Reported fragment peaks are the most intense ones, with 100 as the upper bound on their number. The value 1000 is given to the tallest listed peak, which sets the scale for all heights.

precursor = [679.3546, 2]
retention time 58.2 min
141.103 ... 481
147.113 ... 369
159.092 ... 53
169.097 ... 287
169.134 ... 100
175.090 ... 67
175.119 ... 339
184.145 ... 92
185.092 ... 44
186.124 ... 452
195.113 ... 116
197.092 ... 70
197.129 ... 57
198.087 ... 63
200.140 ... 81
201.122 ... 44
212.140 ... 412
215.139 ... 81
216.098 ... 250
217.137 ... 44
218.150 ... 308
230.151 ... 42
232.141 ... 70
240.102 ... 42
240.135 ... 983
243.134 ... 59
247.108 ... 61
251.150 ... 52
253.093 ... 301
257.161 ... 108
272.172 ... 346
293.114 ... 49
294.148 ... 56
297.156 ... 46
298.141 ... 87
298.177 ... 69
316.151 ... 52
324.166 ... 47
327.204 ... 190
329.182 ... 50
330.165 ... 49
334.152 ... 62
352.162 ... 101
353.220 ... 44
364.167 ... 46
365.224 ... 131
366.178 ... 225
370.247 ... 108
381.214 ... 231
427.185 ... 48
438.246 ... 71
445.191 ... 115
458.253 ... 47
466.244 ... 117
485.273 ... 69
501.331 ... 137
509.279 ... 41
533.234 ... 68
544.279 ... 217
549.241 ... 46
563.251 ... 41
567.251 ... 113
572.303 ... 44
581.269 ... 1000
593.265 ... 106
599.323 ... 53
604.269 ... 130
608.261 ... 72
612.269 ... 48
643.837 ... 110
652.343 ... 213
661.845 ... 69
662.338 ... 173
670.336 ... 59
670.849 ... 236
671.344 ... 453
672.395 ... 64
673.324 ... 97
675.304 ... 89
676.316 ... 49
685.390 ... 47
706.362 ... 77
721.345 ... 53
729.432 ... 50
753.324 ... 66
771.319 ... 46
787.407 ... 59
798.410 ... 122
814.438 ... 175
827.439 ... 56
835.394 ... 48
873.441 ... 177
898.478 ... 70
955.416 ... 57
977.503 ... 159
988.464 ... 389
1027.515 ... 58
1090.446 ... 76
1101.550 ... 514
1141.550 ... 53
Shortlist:
- AK[Carbamidomethyl]IDSLEYYAK, moderate, 70%
Precursor neutral mass: 1356.695 Da
Peaks accounted for:
ion	m/z
y1	147.113
y2	218.150
y3	381.214
y4	544.279
y5	673.324
y7	873.441
y8	988.464
y9	1101.550
y10 2+	643.837
b2	257.161
b3	370.247
b4	485.273
b5	572.303
b6	685.390
b7	814.438
b8	977.503
y2-H2O	200.140
y2-NH3	201.122
b2-NH3	240.135
b3-NH3	353.220
precursor-NH3 2+	670.849
int IDS-H2O	298.141
int IDS	316.151
int SLE	330.165

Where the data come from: Sample source (organism): Bombyx mori. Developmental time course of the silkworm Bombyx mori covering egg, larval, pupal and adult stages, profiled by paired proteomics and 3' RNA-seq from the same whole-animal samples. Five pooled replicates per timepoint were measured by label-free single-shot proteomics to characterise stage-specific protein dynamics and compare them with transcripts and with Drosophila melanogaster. Conditions of this sample: material: whole animal; time: egg, freshly laid (white); stage: egg. Proteins were proteolysed with trypsin. The mass spectrometer used was Orbitrap Exploris 480, with HCD as the fragmentation method.